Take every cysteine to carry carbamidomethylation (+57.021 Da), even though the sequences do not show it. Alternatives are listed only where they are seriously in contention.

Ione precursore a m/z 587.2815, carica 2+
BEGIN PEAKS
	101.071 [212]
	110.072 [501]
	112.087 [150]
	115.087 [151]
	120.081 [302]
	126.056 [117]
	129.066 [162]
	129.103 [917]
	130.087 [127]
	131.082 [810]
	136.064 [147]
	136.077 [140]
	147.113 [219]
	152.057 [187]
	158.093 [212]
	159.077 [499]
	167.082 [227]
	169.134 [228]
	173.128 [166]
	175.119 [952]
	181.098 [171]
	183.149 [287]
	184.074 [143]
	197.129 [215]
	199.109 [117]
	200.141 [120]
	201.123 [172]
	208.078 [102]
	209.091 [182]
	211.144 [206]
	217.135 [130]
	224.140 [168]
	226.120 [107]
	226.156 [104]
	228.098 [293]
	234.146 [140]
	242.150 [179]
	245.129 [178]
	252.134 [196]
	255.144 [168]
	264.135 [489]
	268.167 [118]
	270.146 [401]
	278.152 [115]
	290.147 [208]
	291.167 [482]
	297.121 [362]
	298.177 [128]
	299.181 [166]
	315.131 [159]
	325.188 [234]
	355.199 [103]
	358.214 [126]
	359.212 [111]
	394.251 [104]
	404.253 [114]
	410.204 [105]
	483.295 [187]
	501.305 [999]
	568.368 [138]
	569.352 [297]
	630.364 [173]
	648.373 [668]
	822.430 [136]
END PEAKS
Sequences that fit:
1) SAS[Phospho]SIFPLGSK, 60%
2) SASS[Phospho]IFPLGSK, 35%
The peaks do not settle the modification site.
Protein: UBA domain-containing protein 3 (NCU01150, Q1K754)
Taxon: Neurospora crassa
Measured neutral mass: 1172.548 Da
Peak identities under the best match: 147.113 is y1, 234.146 is y2, 291.167 is y3, 404.253 is y4, 501.305 is y5, 648.373 is y6, 159.077 is b2, 129.103 is y1-H2O, 130.087 is y1-NH3, 483.295 is y5-H2O, 242.150 is y5-H2O^2+, 630.364 is y6-H2O, 228.098 is b3-H3PO4, 315.131 is b4-H3PO4, 131.082 is a2, 268.167 is internal-PLG, 355.199 is internal-PLGS, 358.214 is internal-IFP, 120.081 is imm(F)

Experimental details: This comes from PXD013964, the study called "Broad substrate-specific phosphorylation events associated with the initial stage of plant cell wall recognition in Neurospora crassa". The sample comes from Neurospora crassa. Sample conditions: strain: FGSC 2489; genotype: wild type; medium: Vogel's salts, pre-grown on 2% sucrose; treatment: D-xylose; dose: 2 mM; time: 2 minute; extract: IMAC phosphopeptide enrichment. Digestion of the proteins employed trypsin. MS/MS acquired on Q Exactive.